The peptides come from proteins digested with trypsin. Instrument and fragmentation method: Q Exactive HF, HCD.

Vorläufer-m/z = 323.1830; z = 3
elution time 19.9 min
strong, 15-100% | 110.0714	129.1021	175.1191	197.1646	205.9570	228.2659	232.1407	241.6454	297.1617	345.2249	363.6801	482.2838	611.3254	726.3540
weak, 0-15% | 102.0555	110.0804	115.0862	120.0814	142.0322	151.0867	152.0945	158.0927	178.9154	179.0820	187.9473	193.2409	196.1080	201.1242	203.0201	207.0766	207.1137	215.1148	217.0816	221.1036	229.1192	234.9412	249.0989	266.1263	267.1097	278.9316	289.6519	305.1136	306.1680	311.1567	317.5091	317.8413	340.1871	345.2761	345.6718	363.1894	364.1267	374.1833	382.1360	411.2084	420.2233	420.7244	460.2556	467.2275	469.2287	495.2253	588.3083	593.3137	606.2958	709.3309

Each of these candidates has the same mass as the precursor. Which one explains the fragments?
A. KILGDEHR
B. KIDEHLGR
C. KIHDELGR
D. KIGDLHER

B fits best. Looking at matched b and y ions, we get 4 for A, 10 for B, 6 for C and 4 for D.

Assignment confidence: almost certain
Assigned peaks: 175.1191 is y1 +R | 232.1407 is y2 +G | 345.2249 is y3 +L | 482.2838 is y4 +H | 241.6454 is y4^2 | 611.3254 is y5 +E | 306.1680 is y5^2 | 726.3540 is y6 +D | 363.6801 is y6^2 | 420.2233 is y7^2 +I | 158.0927 is y1-NH3 | 215.1148 is y2-NH3 | 593.3137 is y5-H2O | 297.1617 is y5-H2O^2 | 709.3309 is y6-NH3 | 340.1871 is b3-NH3 | 469.2287 is b4-NH3 | 317.5091 is parent-NH3^3 | 201.1242 is int ID-CO | 229.1192 is int ID | 249.0989 is int EH-H2O | 267.1097 is int EH | 364.1267 is int DEH-H2O | 382.1360 is int DEH | 102.0555 is E immonium | 110.0714 is H immonium